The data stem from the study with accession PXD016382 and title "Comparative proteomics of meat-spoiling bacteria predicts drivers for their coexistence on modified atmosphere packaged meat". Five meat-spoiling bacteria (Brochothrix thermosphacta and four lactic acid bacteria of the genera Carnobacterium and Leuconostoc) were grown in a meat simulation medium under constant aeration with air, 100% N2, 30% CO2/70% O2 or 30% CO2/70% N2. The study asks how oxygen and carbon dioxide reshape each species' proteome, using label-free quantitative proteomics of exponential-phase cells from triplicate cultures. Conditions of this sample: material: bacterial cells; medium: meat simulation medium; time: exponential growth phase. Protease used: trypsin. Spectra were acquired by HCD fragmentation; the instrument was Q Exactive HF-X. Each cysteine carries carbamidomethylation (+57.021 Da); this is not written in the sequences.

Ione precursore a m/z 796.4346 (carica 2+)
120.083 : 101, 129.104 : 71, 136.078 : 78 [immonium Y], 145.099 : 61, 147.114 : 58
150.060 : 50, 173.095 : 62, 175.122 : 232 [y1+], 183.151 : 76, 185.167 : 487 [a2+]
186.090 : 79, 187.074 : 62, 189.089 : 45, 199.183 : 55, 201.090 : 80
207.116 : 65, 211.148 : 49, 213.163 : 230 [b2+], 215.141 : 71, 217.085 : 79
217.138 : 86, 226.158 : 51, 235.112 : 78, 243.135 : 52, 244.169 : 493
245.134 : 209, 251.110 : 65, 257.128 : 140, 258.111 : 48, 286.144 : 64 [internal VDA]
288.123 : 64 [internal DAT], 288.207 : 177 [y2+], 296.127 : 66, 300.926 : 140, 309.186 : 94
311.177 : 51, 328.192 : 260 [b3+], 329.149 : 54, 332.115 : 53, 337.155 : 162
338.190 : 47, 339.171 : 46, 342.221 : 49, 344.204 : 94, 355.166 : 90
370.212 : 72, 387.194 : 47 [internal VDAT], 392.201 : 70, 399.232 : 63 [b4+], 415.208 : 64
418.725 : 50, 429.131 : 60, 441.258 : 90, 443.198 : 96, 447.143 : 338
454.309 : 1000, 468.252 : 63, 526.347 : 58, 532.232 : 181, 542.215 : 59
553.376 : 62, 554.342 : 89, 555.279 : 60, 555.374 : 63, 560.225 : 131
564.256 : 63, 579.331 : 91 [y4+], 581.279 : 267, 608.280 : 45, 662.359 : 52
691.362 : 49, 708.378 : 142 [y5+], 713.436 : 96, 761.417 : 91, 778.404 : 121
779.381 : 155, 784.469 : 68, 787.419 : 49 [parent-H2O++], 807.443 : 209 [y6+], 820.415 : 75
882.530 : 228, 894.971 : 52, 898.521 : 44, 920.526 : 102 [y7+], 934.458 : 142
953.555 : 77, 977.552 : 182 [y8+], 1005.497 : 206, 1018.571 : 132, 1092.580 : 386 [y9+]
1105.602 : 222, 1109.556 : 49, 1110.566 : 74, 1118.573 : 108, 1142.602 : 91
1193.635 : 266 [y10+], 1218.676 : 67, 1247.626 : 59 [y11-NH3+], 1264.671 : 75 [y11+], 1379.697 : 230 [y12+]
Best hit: IVDATN(deam)GIVEYQLR, 0.99
Mods: deamidation on N6
Elemental formula: C70H114N18O24
Monoisotopic mass: 1590.8253 Da
Precursor mass error: +18.4 ppm
Matched intensity: 29%
Cleavages seen: 11 of 13
Precursor neutral mass: 1590.855 Da
Order taken from the database: I1-V2, Y11-Q12